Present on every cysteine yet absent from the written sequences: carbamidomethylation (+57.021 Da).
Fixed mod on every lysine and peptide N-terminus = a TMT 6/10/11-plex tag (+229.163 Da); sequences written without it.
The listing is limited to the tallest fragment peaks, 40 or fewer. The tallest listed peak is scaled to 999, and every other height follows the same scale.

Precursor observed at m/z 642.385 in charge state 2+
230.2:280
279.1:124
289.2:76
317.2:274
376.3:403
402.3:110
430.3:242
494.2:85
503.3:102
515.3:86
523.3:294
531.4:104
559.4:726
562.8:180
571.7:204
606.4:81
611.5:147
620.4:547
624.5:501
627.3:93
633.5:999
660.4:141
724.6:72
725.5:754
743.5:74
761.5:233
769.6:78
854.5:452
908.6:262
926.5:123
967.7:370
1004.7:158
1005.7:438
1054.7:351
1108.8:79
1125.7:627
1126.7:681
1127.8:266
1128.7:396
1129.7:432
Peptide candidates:
- SLETTFK (0.99)
Modifications: only the fixed ones; Explained intensity: 52%; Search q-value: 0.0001; Measured neutral mass: 1282.755 Da
Matched peaks:
289.2  a1
317.2  b1
376.3  y1
402.3  a2
430.3  b2
523.3  y2
531.4  a3
559.4  b3
606.4  y3-H2O
624.5  y3
633.5  parent-H2O²⁺
660.4  b4
725.5  y4
743.5  b5-H2O
761.5  b5
854.5  y5
908.6  b6
967.7  y6

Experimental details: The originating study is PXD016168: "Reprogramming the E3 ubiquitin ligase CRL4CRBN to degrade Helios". The sample under study is from Homo sapiens. Recorded for this sample: run type: fraction series; strain: Jurkat; material: cells; health: T-cell acute lymphoblastic leukemia cell line; time: 4 hours; tmt channels: vehicle (DMSO) x3, ALV1 1 µM, ALV2 1 µM; fraction: 17. The proteins underwent trypsin digestion. How were the spectra acquired? On Orbitrap Fusion Lumos, using CID. Low-resolution MS/MS; allow 0.5 m/z on fragment masses.